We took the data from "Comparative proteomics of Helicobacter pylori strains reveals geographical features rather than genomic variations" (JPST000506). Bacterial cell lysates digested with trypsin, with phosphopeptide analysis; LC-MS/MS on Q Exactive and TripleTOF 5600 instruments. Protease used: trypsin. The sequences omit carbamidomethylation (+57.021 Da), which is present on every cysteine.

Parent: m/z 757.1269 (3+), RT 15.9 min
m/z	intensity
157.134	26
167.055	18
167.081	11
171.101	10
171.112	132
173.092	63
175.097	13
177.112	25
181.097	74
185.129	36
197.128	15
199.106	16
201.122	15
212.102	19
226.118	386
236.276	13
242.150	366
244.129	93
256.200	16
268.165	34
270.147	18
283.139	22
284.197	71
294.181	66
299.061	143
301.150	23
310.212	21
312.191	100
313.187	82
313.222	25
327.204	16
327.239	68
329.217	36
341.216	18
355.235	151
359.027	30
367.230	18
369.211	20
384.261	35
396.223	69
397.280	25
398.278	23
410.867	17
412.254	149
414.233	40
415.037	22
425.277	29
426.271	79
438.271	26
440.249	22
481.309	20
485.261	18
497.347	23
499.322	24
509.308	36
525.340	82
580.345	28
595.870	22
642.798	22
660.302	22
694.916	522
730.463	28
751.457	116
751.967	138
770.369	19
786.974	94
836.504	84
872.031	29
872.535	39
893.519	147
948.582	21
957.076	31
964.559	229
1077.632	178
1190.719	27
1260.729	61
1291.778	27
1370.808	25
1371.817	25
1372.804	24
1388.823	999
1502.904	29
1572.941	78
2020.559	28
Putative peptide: ATALGLAVAIPTLIAYNSLLRK
How sure: 99%
Modifications: none
Formula: C105H181N27O28
Calculated monoisotopic mass: 2268.3569 Da
Error: +0.9 ppm
Matched intensity: 77%
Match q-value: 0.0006
From protein: Biopolymer transport protein ExbB (exbB, O25897)
Location: 111-132
Organism: Helicobacter pylori
Assigned peaks: 730.463 [y6] | 893.519 [y7] | 964.559 [y8] | 1077.632 [y9] | 1190.719 [y10] | 595.870 [y10++] | 1291.778 [y11] | 1388.823 [y12] | 694.916 [y12++] | 751.457 [y13++] | 1572.941 [y14] | 786.974 [y14++] | 836.504 [y15++] | 872.031 [y16++] | 957.076 [y18++] | 173.092 [b2] | 244.129 [b3] | 414.233 [b5] | 1370.808 [y12-H2O] | 1371.817 [y12-NH3] | 948.582 [y18-NH3++] | 226.118 [b3-H2O] | 396.223 [b5-H2O] | 509.308 [b6-H2O] | 580.345 [b7-H2O] | 157.134 [int(AL-CO)] | 171.112 [int(LG)] | 181.097 [int(PT-H2O)] | 185.129 [int(AL)] | 199.106 [int(PT)] | 201.122 [int(SL)] | 242.150 [int(ALG)] | 284.197 [int(LGL)] | 294.181 [int(IPT-H2O)] | 312.191 [int(IPT)] | 341.216 [int(GLAV)] | 355.235 [int(ALGL)] | 425.277 [int(IPTL)] | 751.967 [y13++ M+1] | 872.535 [y16++ M+1] | 1372.804 [y12-NH3 M+1]